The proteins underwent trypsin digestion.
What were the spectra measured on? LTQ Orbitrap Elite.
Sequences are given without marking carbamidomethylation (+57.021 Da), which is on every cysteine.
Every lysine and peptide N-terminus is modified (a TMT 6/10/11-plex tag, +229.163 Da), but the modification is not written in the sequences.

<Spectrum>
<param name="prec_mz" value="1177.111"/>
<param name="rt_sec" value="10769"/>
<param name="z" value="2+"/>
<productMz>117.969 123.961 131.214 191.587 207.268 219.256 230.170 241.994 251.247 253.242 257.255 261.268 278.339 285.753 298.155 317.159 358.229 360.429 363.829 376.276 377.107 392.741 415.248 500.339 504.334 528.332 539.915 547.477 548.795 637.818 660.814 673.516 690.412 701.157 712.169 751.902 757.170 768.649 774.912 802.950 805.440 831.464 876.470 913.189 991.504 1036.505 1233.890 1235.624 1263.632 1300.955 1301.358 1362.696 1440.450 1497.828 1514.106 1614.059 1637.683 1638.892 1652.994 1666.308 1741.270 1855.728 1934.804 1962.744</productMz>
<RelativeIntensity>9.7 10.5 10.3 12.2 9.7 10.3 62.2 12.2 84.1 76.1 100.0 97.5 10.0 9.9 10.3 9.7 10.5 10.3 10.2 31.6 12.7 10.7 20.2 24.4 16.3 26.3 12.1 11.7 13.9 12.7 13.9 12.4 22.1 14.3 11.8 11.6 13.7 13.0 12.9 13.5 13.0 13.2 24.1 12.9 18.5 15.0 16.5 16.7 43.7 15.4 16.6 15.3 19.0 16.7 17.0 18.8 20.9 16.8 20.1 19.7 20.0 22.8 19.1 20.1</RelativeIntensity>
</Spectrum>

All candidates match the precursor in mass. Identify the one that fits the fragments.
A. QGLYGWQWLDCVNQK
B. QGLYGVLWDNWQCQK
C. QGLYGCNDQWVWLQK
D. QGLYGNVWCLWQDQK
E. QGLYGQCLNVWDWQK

Best fit: E

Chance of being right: 99%
Assignments:
m/z 230.170: cleaved tag
m/z 358.229: b1
m/z 376.276: y1
m/z 415.248: b2
m/z 500.339: a3
m/z 504.334: y2
m/z 528.332: b3
m/z 690.412: y3
m/z 805.440: y4
m/z 876.470: b6
m/z 991.504: y5
m/z 1036.505: b7
m/z 1263.632: b9
m/z 1362.696: b10